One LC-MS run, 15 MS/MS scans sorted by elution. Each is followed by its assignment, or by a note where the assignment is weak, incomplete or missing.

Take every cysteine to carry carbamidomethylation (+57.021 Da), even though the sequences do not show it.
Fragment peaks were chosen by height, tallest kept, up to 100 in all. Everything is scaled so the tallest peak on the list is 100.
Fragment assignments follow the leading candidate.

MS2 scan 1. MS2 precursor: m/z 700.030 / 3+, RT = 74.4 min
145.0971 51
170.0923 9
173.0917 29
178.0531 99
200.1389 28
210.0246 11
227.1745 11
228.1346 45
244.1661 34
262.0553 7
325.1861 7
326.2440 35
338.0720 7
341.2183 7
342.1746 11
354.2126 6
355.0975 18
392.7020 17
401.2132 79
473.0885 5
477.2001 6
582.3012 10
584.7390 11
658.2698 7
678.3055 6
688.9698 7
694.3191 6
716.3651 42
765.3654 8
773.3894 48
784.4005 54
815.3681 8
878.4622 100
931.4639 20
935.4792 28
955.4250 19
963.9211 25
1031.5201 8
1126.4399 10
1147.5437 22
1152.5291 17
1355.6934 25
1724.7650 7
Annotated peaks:
ion	m/z
y3	401.2132
y13++	716.3651
y14++	773.3894
y16++	878.4622
y17++	935.4792
b2	228.1346
b3	342.1746
a2	200.1389
internal LNP	325.1861
Putative IDs:
1) NLNPINPSRPPQVPGDPER isolated at M+1 (90%)

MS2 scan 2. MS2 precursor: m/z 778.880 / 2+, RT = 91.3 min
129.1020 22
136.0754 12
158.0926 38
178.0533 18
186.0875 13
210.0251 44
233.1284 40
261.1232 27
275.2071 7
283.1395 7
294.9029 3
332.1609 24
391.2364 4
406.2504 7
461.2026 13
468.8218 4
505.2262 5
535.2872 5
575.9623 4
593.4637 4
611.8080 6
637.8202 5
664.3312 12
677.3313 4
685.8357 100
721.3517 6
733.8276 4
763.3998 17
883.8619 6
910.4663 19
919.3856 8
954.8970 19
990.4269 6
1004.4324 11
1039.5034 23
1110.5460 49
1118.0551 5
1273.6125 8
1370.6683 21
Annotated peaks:
ion	m/z
y2	275.2071
y3	406.2504
y4	535.2872
y5	664.3312
y6	763.3998
y7	910.4663
y8	1039.5034
y9	1110.5460
y10	1273.6125
y11	1370.6683
y11++	685.8357
y12++	721.3517
b2	186.0875
b3	283.1395
y1-H2O	129.1020
b9-NH3	1004.4324
a2	158.0926
internal PY-CO	233.1284
internal PY	261.1232
internal APY	332.1609
internal PYAE	461.2026
internal EFVE	505.2262
imm Y	136.0754
Putative IDs:
1) NAPYAEFVEEMKK isolated at M+1 (99%)

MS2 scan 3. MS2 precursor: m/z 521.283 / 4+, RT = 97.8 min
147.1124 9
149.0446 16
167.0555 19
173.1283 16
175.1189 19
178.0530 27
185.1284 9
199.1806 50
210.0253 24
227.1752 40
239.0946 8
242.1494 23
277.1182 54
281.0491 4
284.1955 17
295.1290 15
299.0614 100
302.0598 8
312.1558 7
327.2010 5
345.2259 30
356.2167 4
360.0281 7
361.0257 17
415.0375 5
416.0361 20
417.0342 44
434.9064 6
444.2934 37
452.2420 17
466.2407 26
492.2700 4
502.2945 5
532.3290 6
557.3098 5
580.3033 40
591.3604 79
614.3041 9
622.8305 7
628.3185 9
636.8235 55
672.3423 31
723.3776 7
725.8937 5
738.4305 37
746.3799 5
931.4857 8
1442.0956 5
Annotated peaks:
ion	m/z
y1	175.1189
y3	345.2259
y4	444.2934
y5	591.3604
y6	738.4305
y15+++	580.3033
b9	931.4857
b9++	466.2407
b12++	636.8235
b13++	672.3423
b12-NH3++	628.3185
internal NVL	327.2010
Putative IDs:
1) GATLTHHNVLNNAFFVGLR isolated at M+1 (90%)

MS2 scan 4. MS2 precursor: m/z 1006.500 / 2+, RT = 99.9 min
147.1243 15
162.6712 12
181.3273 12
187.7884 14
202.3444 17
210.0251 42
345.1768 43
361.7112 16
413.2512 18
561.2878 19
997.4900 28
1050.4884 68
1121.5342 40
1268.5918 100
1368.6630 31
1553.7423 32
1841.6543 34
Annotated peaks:
ion	m/z
y9	1050.4884
y10	1121.5342
y11	1268.5918
y14	1553.7423
b4	345.1768
precursor-NH3++	997.4900
Putative IDs:
1) SSLGIDAVFAGTNDMKEQK isolated at M+1 (90%)

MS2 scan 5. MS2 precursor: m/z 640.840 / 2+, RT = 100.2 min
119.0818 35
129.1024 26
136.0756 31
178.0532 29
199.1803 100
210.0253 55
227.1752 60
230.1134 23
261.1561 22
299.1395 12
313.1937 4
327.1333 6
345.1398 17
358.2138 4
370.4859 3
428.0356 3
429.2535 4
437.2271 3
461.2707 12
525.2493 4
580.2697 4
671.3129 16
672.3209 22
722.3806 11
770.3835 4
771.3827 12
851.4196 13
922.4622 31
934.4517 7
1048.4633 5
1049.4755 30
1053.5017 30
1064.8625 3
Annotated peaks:
ion	m/z
y2	261.1561
y4	461.2707
y6	722.3806
y7	851.4196
y8	922.4622
y9	1053.5017
b2	227.1752
b3	358.2138
b4	429.2535
y1-H2O	129.1024
a2	199.1803
Putative IDs:
1) LLMAENFSINK isolated at M+1 (99%)

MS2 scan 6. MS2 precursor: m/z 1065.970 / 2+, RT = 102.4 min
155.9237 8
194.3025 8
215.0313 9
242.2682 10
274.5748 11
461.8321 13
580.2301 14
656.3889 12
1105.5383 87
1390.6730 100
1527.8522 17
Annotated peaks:
ion	m/z
y9	1105.5383
y12	1390.6730
b5	580.2301
Putative IDs:
1) GTEYECPSTPLQCIEMSK isolated at M+1 (60%)

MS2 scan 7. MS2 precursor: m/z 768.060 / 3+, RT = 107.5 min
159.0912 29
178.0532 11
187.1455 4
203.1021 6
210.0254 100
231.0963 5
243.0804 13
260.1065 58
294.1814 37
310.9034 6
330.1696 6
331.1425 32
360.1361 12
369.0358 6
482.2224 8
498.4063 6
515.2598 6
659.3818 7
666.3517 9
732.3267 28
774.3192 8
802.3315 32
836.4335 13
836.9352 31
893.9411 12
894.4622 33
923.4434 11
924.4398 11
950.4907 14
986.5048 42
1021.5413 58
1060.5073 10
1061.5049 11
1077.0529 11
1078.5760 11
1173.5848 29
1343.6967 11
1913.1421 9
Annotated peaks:
ion	m/z
y2	294.1814
y5	666.3517
y8	923.4434
y9	1060.5073
y10	1173.5848
y12	1343.6967
y15++	836.4335
y16++	893.9411
y17++	950.4907
y19++	1021.5413
b2	260.1065
b3	331.1425
b5	515.2598
y20-NH3++	1077.0529
b2-NH3	243.0804
y15++ M+1	836.9352
y8 M+1	924.4398
y9 M+1	1061.5049
Putative IDs:
1) MQAALDLQSGILHAADEKDFK isolated at M+1 (99%)

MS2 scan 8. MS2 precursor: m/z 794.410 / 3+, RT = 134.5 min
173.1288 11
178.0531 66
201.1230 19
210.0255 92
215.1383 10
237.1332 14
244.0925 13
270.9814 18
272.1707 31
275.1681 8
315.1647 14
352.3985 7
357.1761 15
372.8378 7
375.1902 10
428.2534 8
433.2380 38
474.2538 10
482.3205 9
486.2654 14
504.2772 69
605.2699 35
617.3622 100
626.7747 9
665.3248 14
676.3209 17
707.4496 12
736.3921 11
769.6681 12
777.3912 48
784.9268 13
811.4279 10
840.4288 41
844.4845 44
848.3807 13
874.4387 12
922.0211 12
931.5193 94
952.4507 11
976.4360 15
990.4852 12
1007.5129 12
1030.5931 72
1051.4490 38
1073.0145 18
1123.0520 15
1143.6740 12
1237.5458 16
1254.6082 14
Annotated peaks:
ion	m/z
y2	275.1681
y4	433.2380
y5	504.2772
y6	617.3622
y8	844.4845
y9	931.5193
y10	1030.5931
y11	1143.6740
b4	375.1902
b5	474.2538
b9	1051.4490
b10	1237.5458
y5-H2O	486.2654
y13-H2O++	736.3921
b3-H2O	244.0925
b4-H2O	357.1761
internal SI-CO	173.1288
internal SI	201.1230
internal SNI	315.1647
internal SNII	428.2534
Putative IDs:
1) SSSIVKECCWLVSNIIAGTQK isolated at M+1 (99%)

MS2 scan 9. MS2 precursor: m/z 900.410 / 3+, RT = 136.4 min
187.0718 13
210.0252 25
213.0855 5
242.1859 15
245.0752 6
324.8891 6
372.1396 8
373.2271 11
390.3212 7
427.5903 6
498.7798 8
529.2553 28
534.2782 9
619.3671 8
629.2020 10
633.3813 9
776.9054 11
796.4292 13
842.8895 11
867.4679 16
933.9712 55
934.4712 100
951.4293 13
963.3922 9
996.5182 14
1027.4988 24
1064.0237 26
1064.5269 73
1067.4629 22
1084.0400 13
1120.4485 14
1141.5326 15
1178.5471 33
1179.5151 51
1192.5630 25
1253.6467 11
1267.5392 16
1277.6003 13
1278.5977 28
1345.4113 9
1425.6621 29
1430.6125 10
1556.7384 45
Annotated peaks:
ion	m/z
y5	633.3813
y6	796.4292
y7	867.4679
y8	996.5182
y10	1253.6467
y13++	776.9054
y16++	933.9712
y18++	1084.0400
y19++	1141.5326
b2	187.0718
b6-NH3	629.2020
y16++ M+1	934.4712
Putative IDs:
1) ADETDNWGQEALDEKEAYTLMLR isolated at M+1 (45%)
2) ADETDNWGQ[Deamidated]EALDEKEAYTLMLR (35%)
3) ADETDN[Deamidated]WGQEALDEKEAYTLMLR (5%)

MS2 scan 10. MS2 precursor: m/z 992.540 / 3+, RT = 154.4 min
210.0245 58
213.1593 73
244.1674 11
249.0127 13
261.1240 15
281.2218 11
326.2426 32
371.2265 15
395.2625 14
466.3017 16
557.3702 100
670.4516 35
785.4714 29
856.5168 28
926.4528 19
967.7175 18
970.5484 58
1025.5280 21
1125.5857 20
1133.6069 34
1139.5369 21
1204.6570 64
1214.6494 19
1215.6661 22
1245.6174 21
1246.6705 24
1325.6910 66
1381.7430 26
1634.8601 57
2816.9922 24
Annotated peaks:
ion	m/z
y5	557.3702
y6	670.4516
y7	785.4714
y8	856.5168
y9	970.5484
y10	1133.6069
y11	1204.6570
y15	1634.8601
y19++	1025.5280
y21++	1125.5857
y23++	1246.6705
y25++	1325.6910
b2	213.1593
b3	326.2426
b5-H2O	466.3017
internal PY	261.1240
Putative IDs:
1) VILASLESLDN[Deamidated]GKPYAVAYNADLPLSIK (85%)

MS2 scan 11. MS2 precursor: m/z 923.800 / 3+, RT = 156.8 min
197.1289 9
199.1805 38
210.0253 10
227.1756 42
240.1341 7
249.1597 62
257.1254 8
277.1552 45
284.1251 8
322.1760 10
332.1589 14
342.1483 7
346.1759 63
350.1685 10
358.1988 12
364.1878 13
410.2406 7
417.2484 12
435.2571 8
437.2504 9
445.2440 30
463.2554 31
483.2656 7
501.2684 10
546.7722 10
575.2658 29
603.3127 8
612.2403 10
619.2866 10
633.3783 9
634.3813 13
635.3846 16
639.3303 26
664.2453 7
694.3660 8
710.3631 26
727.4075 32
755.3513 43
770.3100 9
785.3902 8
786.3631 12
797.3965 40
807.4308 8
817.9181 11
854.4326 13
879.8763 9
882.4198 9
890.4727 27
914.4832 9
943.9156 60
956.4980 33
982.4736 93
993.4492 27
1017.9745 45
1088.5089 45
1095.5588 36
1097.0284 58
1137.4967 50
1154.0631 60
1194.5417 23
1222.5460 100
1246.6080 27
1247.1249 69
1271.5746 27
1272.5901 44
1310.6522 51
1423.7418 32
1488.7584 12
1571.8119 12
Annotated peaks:
ion	m/z
y3	437.2504
y5	639.3303
y6	710.3631
y7	797.3965
y9	982.4736
y10	1095.5588
y12	1310.6522
y13	1423.7418
y15++	854.4326
y18++	1017.9745
y20++	1097.0284
y23++	1246.6080
b2	277.1552
b3	364.1878
b4	463.2554
y11-H2O++	603.3127
y20-NH3++	1088.5089
b3-H2O	346.1759
b4-H2O	445.2440
a2	249.1597
a4	435.2571
internal YSV-H2O	332.1589
internal YSV	350.1685
internal PDDHF	612.2403
Putative IDs:
1) IYSVLGTPDDHFISQLGQSAAMYVR isolated at M+1 (99%)

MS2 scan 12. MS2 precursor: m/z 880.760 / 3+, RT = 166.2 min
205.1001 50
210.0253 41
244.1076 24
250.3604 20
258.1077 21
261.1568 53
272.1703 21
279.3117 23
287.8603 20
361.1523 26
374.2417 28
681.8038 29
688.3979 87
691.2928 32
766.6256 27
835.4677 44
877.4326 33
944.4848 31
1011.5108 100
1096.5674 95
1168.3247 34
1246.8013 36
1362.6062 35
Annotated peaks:
ion	m/z
y2	261.1568
y3	374.2417
y6	688.3979
y7	835.4677
y9	1096.5674
b3	361.1523
a2	205.1001
internal QE	258.1077
Putative IDs:
1) TMQEEPTDKDSPLANFFSNLLNK isolated at M+1 (75%)
2) TMQEEPTDKDSPLAN[Deamidated]FFSNLLNK (15%)

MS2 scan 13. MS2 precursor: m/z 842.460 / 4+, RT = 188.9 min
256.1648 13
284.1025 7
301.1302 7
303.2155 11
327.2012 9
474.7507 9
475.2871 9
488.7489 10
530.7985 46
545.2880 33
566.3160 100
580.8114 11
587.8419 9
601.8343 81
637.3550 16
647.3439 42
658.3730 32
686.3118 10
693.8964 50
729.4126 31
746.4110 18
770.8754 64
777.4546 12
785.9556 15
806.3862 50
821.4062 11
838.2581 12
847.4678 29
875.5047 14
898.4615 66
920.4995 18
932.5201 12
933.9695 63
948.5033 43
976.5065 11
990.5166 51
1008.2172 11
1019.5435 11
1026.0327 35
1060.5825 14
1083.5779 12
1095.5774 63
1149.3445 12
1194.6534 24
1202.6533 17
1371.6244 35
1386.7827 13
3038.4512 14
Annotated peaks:
ion	m/z
y2	303.2155
y6	647.3439
y7	746.4110
y8	847.4678
y9	948.5033
y9++	474.7507
y10	1095.5774
y11	1194.6534
y14++	770.8754
y15++	806.3862
y17++	898.4615
y18++	933.9695
y19++	990.5166
y20++	1026.0327
b10	875.5047
b11	932.5201
b12	1060.5825
b12++	530.7985
b13++	566.3160
b14	1202.6533
b14++	601.8343
b15++	658.3730
b16	1386.7827
b16++	693.8964
b18++	785.9556
b18-NH3++	777.4546
internal AAI	256.1648
internal AAIA	327.2012
Putative IDs:
1) ILIHGGAGGVGQAAIAIALAAGCEVFTTVGSAEKR isolated at M+1 (99%)

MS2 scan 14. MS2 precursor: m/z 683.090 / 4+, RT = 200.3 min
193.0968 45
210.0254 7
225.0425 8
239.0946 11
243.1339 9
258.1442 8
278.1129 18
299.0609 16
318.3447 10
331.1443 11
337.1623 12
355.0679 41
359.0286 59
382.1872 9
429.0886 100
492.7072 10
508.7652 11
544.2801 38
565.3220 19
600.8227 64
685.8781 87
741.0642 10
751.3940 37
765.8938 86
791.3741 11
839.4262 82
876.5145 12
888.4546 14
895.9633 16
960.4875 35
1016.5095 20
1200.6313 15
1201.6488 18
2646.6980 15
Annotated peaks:
ion	m/z
y5	565.3220
y6	751.3940
y7	888.4546
y9	1016.5095
y9++	508.7652
y10++	544.2801
y11	1200.6313
y11++	600.8227
y13++	685.8781
y14++	765.8938
y15++	839.4262
y16++	895.9633
y17++	960.4875
b3	278.1129
b8-H2O	791.3741
a2	193.0968
internal IE	243.1339
internal GLS	258.1442
internal CGI	331.1443
internal AGAH	337.1623
Putative IDs:
1) GYGLSSMIEIFCGILAGAHWGPHVR isolated at M+1 (99%)

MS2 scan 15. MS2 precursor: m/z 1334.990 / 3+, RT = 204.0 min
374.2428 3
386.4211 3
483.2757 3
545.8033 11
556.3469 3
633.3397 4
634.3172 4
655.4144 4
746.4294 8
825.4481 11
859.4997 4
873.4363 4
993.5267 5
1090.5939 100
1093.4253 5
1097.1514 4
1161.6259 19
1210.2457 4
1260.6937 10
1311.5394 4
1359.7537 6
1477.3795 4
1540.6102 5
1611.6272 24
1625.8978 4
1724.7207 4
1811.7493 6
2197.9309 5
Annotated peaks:
ion	m/z
y7	825.4481
y9	993.5267
y10	1090.5939
y10++	545.8033
y11	1161.6259
y12	1260.6937
y13	1359.7537
Putative IDs:
1) MNGDYASVDGIVTFLNASADNSSVDVVVAPPAPYLAYAK isolated at M+1 (25%)
2) MN[Deamidated]GDYASVDGIVTFLNASADNSSVDVVVAPPAPYLAYAK (25%)

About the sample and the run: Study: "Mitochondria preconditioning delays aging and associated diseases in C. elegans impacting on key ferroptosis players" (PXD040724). Sample: Caenorhabditis elegans. Recorded for this sample: material: whole worms; extract: tryptic digest of worm lysate. Digestion of the proteins employed trypsin. Instrument: Q Exactive.